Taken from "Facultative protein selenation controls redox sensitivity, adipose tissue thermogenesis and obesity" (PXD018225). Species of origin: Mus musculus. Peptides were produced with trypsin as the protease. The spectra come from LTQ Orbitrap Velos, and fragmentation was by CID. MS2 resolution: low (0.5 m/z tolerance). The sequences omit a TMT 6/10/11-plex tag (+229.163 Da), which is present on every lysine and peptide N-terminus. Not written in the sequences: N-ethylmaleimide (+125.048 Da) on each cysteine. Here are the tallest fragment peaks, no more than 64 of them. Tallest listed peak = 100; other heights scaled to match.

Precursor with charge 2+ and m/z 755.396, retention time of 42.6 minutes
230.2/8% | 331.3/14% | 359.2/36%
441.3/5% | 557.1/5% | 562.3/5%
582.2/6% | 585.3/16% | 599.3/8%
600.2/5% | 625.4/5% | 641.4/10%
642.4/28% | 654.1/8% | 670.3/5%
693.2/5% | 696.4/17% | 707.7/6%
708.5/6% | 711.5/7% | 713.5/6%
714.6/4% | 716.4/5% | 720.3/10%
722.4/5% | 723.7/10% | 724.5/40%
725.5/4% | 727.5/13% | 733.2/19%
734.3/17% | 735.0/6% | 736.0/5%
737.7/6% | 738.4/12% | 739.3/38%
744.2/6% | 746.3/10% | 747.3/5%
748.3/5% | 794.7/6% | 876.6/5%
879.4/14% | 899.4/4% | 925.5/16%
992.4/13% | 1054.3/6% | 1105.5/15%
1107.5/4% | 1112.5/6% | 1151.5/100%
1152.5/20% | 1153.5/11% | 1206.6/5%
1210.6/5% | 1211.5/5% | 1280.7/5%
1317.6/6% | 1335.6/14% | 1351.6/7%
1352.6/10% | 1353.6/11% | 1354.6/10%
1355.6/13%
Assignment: EPEYMLLTER, 99%
Mods: only the fixed ones | Monoisotopic mass: 1508.7748 Da | Matched intensity: 41% | Bonds covered: 9 of 9 | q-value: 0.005 | Observed mass: 1508.777 Da | Residues whose order the peaks leave open: none
Matched peaks: 331.3 a1; 359.2 b1; 585.3 b3; 720.3 a4; 746.3 precursor-H2O++; 748.3 b4; 879.4 b5; 925.5 y7; 992.4 b6; 1054.3 y8; 1105.5 b7; 1151.5 y9; 1152.5 y9 isotope; 1206.6 b8; 1317.6 b9-H2O; 1335.6 b9